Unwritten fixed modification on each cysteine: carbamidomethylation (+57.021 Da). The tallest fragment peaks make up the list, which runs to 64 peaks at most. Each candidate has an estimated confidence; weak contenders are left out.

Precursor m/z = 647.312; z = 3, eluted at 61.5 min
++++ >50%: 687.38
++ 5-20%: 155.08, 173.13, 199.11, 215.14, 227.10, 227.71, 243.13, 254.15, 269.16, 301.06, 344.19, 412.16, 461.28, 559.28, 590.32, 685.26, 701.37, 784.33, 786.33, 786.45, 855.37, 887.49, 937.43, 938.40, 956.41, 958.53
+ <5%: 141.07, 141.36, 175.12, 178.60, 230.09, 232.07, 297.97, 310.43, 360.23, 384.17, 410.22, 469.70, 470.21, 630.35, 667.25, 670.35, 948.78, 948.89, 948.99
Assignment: [Gln->pyro-Glu]-QSPGPCGSEVATVPETGRK
Match confidence: 90%
Mods: cyclisation to pyroglutamate on the N-terminus
Chemical formula: C80H130N24O30S
Monoisotopic mass: 1938.9105 Da
Matched intensity: 49%
Cleavages seen: 8 of 18
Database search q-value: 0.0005
Ions assigned:
- 360.23: y3
- 461.28: y4
- 590.32: y5
- 687.38: y6
- 344.19: y6^2
- 786.45: y7
- 887.49: y8
- 958.53: y9
- 667.25: b7
- 670.35: y6-NH3
- 155.08: internal-PG
- 199.11: internal-PE-CO
- 227.10: internal-PE
- 412.16: internal-PGPC

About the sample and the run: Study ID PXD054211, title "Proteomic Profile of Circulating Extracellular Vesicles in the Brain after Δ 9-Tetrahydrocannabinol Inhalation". Sample organism: Rattus norvegicus. Conditions of this sample: strain: Wistar; material: cerebrospinal fluid extracellular vesicles; extract: size-exclusion EV isolation, RIPA lysis, tryptic digest. Digestion: trypsin. Source instrument: Q Exactive HF-X.